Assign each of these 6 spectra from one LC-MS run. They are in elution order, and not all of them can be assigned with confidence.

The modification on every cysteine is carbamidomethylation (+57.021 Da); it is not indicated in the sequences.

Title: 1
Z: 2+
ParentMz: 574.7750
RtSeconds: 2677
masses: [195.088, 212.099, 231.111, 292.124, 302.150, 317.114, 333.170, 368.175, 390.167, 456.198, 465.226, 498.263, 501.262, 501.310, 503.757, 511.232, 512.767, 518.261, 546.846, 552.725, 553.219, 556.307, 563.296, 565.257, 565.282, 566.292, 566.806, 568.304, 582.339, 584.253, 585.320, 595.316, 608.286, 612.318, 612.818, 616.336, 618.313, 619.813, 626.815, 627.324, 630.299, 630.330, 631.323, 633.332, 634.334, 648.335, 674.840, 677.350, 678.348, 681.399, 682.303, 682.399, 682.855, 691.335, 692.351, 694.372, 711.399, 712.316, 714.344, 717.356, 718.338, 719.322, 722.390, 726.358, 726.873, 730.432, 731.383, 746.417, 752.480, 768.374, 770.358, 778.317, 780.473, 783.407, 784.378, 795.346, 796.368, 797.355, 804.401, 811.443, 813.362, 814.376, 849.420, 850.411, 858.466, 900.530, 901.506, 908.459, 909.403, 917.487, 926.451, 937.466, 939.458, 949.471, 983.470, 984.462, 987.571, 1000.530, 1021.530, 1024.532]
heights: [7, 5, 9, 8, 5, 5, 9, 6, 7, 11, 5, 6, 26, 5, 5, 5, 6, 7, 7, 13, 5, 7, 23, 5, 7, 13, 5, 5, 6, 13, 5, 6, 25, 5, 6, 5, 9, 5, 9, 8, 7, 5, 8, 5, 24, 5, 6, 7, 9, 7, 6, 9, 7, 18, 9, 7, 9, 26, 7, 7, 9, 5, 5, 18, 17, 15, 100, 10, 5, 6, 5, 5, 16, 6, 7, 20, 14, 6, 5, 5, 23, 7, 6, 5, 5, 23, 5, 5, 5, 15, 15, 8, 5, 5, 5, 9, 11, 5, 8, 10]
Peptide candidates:
  HGFNQQTLGF, probability 0.80
Ions assigned: 195.088 (b2+), 456.198 (b4+), 584.253 (b5+), 712.316 (b6+), 813.362 (b7+), 926.451 (b8+), 983.470 (b9+), 795.346 (b7-H2O+)

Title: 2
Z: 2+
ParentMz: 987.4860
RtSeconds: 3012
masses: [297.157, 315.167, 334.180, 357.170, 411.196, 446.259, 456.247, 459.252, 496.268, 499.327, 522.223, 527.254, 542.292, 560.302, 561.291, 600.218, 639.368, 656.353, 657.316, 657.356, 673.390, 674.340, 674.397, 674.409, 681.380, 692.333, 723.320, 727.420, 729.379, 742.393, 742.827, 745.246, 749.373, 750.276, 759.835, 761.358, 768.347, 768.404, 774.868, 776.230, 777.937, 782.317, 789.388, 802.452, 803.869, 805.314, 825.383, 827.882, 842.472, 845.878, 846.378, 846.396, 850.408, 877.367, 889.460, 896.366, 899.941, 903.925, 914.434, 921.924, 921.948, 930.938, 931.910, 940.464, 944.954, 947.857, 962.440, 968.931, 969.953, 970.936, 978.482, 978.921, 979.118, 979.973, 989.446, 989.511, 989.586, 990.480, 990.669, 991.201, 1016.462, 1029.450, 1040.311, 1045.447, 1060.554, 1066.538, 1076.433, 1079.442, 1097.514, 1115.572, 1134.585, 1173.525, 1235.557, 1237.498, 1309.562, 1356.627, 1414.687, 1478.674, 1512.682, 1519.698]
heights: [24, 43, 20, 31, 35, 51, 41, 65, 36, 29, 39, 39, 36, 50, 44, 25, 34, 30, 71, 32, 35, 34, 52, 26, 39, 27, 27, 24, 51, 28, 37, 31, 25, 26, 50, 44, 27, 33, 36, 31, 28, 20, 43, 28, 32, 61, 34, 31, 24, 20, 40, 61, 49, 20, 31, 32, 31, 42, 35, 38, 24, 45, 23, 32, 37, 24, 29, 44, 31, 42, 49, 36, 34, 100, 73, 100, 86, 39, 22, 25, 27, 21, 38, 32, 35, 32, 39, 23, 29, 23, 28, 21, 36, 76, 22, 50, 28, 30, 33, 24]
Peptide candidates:
  IGIGNSDQEMQQLNLEGK, probability 0.99
Bonds covered: 11 of 17 | Protein match: Recombining binding protein suppressor of hairless (RBPJ, Q06330)
Ions assigned: 446.259 (y4+), 560.302 (y5+), 673.390 (y6+), 1060.554 (y9+), 1519.698 (y13+), 845.878 (y15++), 930.938 (y17++), 542.292 (b6+), 657.316 (b7+), 914.434 (b9+), 1045.447 (b10+), 1173.525 (b11+), 1414.687 (b13+), 315.167 (y3-H2O+), 656.353 (y6-NH3+), 921.924 (y17-H2O++), 768.347 (b8-NH3+), 978.482 (precursor-H2O++), 846.378 (y15++ 13C)

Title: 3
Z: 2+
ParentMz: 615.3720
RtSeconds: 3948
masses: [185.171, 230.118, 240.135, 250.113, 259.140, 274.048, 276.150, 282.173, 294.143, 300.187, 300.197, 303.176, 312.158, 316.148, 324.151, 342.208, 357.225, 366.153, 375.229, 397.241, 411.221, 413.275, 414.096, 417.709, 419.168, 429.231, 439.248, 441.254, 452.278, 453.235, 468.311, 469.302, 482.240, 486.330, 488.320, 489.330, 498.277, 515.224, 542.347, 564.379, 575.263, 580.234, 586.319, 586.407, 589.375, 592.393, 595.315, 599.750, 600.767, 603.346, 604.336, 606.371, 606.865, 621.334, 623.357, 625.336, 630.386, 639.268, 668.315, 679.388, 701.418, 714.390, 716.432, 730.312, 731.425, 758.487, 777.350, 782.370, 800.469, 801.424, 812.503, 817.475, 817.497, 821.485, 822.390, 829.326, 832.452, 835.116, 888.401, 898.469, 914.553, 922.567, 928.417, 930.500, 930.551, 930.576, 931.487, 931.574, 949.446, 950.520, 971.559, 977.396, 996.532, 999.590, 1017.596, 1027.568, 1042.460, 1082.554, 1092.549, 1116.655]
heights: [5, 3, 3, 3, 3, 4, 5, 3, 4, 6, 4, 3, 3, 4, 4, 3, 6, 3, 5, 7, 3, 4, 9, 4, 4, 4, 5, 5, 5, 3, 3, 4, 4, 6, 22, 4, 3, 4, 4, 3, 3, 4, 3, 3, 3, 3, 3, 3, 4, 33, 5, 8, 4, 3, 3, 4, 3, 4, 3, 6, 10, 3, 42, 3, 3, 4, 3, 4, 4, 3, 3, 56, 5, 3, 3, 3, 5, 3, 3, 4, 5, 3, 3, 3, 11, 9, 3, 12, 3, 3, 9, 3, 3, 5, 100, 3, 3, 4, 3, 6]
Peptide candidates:
  LVSLTLN[Deamidated]LVTR, probability 0.99
Bonds covered: 8 of 10 | Protein match: Polymeric immunoglobulin receptor (PIGR, P01833)
Ions assigned: 375.229 (y3+), 488.320 (y4+), 603.346 (y5+), 716.432 (y6+), 817.475 (y7+), 930.551 (y8+), 1017.596 (y9+), 1116.655 (y10+), 300.187 (b3+), 413.275 (b4+), 259.140 (y2-NH3+), 357.225 (y3-H2O+), 586.319 (y5-NH3+), 999.590 (y9-H2O+), 606.371 (precursor-H2O++), 606.865 (precursor-NH3++), 429.231 (internal-N[Deamidated]LVT)

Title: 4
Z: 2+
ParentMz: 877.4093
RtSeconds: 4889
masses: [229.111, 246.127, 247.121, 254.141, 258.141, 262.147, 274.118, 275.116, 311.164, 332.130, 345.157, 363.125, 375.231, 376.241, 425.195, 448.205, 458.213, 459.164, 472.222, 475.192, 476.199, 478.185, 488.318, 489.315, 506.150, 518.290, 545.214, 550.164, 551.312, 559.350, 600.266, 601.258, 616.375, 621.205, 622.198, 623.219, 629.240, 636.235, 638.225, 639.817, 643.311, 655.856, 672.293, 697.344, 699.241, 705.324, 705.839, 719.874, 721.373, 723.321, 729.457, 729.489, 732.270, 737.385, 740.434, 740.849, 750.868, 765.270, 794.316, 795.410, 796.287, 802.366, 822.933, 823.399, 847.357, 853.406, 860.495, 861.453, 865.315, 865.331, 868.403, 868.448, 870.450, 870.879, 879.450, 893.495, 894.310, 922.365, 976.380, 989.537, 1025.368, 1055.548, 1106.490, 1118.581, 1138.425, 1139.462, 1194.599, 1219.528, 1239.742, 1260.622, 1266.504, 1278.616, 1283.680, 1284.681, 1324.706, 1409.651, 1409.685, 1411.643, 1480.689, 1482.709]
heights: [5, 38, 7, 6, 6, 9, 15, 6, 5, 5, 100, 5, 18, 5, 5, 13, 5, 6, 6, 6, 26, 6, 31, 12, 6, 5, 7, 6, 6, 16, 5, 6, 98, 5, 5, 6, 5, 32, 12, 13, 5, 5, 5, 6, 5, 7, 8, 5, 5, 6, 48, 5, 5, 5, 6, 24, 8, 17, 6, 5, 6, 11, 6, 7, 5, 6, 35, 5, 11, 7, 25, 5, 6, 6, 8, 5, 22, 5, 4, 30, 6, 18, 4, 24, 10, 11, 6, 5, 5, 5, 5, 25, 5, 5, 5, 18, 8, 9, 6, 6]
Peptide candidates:
  CLAMCEEMLGALLSR, probability 0.99
Bonds covered: 12 of 14 | Protein match: N-acylglucosamine 2-epimerase (RENBP, P51606)
Ions assigned: 262.147 (y2+), 375.231 (y3+), 488.318 (y4+), 559.350 (y5+), 616.375 (y6+), 729.457 (y7+), 860.495 (y8+), 989.537 (y9+), 1118.581 (y10+), 1278.616 (y11+), 639.817 (y11++), 1409.651 (y12+), 705.324 (y12++), 1480.689 (y13+), 740.849 (y13++), 274.118 (b2+), 345.157 (b3+), 476.199 (b4+), 636.235 (b5+), 765.270 (b6+), 894.310 (b7+), 1025.368 (b8+), 1138.425 (b9+), 1266.504 (b11+), 1260.622 (y11-H2O+), 246.127 (a2+), 448.205 (a4+), 868.403 (precursor-H2O++), 550.164 (internal-MCEE)

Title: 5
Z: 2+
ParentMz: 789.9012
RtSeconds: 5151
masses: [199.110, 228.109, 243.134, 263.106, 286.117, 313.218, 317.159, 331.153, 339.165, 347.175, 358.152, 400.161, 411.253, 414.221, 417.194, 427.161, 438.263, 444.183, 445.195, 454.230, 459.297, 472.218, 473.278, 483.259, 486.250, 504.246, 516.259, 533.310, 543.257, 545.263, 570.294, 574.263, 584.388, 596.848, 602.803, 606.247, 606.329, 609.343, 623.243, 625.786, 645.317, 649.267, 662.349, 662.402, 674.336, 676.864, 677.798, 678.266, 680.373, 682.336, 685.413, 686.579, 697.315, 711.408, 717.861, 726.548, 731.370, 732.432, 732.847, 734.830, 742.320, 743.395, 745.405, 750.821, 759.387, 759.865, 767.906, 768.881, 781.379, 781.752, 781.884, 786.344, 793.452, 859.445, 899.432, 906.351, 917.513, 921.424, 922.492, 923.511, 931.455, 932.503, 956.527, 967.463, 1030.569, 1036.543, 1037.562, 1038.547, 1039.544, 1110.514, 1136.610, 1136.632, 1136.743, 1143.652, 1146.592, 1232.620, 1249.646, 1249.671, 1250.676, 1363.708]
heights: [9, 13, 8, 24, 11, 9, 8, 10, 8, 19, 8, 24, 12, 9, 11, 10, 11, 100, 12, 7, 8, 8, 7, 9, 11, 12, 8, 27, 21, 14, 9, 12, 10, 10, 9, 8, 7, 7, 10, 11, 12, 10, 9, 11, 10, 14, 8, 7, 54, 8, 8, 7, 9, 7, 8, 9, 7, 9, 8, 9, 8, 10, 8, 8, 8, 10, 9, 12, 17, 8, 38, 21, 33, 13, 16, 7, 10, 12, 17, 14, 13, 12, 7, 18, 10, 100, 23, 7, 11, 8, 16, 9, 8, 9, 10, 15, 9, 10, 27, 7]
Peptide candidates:
  [Delta:H(2)C(2)]-TAMNVNEIFMAIAK, probability 0.85
Bonds covered: 8 of 13 | Protein match: Ras-related protein Rab-5C (RAB5C, P51148)
Ions assigned: 533.310 (y5+), 680.373 (y6+), 793.452 (y7+), 922.492 (y8+), 1036.543 (y9+), 1249.671 (y11+), 199.110 (b2+), 444.183 (b4+), 543.257 (b5+), 786.344 (b7+), 899.432 (b8+), 1232.620 (y11-NH3+), 682.336 (y12-NH3++), 717.861 (y13-NH3++), 427.161 (b4-NH3+), 781.379 (precursor-NH3++), 504.246 (internal-NEIF)

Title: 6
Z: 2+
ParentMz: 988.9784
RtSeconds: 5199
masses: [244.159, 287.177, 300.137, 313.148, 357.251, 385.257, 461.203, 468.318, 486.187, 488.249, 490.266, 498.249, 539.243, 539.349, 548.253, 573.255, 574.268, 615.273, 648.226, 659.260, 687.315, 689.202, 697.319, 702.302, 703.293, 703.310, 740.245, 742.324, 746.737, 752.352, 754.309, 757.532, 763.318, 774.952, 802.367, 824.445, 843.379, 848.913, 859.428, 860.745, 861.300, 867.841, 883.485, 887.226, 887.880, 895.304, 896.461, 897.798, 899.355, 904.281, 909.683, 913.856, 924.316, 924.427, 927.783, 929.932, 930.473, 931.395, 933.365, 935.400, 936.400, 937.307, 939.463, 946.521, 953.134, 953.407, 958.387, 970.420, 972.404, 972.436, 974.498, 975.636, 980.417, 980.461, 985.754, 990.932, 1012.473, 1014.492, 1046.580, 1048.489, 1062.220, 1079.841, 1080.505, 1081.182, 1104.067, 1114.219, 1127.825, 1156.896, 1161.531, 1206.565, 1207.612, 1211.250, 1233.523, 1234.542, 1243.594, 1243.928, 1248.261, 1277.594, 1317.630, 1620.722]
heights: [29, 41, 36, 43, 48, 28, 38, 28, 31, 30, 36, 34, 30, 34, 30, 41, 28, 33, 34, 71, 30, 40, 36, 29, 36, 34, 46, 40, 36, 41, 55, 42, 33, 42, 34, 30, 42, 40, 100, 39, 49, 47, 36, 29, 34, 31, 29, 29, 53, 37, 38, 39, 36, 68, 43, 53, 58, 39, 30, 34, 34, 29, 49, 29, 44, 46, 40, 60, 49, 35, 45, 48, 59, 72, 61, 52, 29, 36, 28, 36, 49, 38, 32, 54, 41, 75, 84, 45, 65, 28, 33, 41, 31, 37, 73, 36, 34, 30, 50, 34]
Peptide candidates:
  [Delta:H(2)C(2)]-FLDGNEMTLADCNLLPK, probability 0.30
Ions assigned: 357.251 (y3+), 859.428 (y7+), 930.473 (y8+), 287.177 (b2+), 573.255 (b5+), 702.302 (b6+), 1233.523 (b11+), 1620.722 (b14+), 980.461 (precursor-NH3++)

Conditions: This sample is of Homo sapiens origin. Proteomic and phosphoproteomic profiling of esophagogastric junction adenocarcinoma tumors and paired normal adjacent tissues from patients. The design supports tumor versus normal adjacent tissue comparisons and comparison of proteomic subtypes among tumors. Experimental condition: material: esophagogastric junction tissue. Digestion: trypsin. The instrument used was autoflex.